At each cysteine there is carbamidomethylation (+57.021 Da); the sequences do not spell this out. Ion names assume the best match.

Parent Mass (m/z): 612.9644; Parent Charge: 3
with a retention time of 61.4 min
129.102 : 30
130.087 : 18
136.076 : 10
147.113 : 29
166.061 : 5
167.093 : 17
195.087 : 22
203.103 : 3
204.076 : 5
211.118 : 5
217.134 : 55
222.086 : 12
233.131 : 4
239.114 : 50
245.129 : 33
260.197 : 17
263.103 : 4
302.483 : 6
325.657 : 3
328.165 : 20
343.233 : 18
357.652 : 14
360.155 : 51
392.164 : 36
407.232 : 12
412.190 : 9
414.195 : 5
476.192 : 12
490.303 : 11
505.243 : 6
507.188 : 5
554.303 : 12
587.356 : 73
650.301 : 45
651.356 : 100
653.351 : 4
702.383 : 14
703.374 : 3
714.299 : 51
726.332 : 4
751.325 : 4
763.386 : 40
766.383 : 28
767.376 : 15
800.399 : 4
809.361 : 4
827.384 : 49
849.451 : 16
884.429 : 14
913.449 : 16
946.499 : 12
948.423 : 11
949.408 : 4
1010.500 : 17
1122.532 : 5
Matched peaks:
y1: 147.113
y2: 260.197
y3: 407.232
y4: 554.303
y5: 651.356
y6: 766.383
y7: 913.449
y8: 1010.500
b2: 239.114
b6: 714.299
b6++: 357.652
b7: 827.384
b7++: 414.195
y1-H2O: 129.102
y1-NH3: 130.087
y3-CH4SO: 343.233
y4-CH4SO: 490.303
y5-CH4SO: 587.356
y6-CH4SO: 702.383
y7-CH4SO: 849.451
y8-CH4SO: 946.499
b6-CH4SO: 650.301
b7-CH4SO: 763.386
b10-CH4SO: 1122.532
a2: 211.118
int. PFD: 360.155
int. PFM(+15.99): 392.164
int. M(+15.99)RGD: 476.192
int. DPFM(+15.99): 507.188
Likeliest peptide: THM(+15.99)RGDLPFDPFM(+15.99)IK 99%
Molecular formula: C82H125N21O23S2
Monoisotopic mass: 1835.8699 Da
Mass error: +0.8 ppm
Intensity explained: 74%
Bond coverage: 10 of 14
Observed mass: 1835.871 Da

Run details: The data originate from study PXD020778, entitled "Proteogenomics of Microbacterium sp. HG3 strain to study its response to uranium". Species of origin: Microbacterium sp. Sample conditions: strain: HG3. The enzyme used for digestion was trypsin. The instrument used was Q Exactive HF.